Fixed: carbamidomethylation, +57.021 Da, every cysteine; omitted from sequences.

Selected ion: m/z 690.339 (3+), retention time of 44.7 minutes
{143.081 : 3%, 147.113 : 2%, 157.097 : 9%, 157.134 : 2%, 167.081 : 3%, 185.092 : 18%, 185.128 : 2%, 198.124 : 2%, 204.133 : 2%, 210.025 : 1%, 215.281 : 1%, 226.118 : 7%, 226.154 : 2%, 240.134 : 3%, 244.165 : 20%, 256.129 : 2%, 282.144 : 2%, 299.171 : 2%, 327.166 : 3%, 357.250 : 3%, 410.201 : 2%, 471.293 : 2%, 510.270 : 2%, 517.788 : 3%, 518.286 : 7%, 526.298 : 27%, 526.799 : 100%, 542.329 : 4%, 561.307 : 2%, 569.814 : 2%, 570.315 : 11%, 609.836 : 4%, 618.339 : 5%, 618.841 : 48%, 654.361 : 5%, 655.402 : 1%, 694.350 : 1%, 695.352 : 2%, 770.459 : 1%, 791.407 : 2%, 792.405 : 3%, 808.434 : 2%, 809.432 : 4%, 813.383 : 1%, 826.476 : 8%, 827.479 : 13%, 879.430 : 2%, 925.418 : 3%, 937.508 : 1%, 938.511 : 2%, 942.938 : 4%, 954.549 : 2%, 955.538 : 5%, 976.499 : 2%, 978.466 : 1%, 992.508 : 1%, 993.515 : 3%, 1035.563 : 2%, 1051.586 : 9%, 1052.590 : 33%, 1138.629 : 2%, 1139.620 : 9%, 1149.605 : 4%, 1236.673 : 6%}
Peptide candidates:
1) IASTATDADKAVSEYNEVGK (strong, 90%)
Theoretical neutral mass: 2067.9960 Da; Cleavages seen: 6 of 19; Protein match: ATP synthase subunit alpha (Esi_0026_0111, D8LJM3); Species: Ectocarpus siliculosus
Identified fragments: [(244.165, "a3+"), (942.938, "y18++"), (925.418, "y8+"), (157.134, "a2+"), (185.128, "b2+"), (147.113, "y1+"), (204.133, "y2+"), (978.466, "y19++"), (813.383, "y15++")]
Further peaks fit a co-eluting peptide: AAPSPQGNIANLPK/2 at m/z 689.38, with b2+ 143.081, b3+ 240.134, b4+ 327.166, y3+ 357.250, y4+ 471.293, y5+ 542.329, y8+ 826.476, y10+ 1051.586

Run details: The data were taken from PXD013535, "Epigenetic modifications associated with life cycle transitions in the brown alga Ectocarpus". Source organism: Ectocarpus siliculosus. Experimental condition: strain: Ec32; material: histones from isolated nuclei; extract: acid-extracted histones, SDS-PAGE gel band, protease digest. Digestion protease: trypsin. Fragmentation was carried out by HCD, with Q Exactive HF-X as the instrument.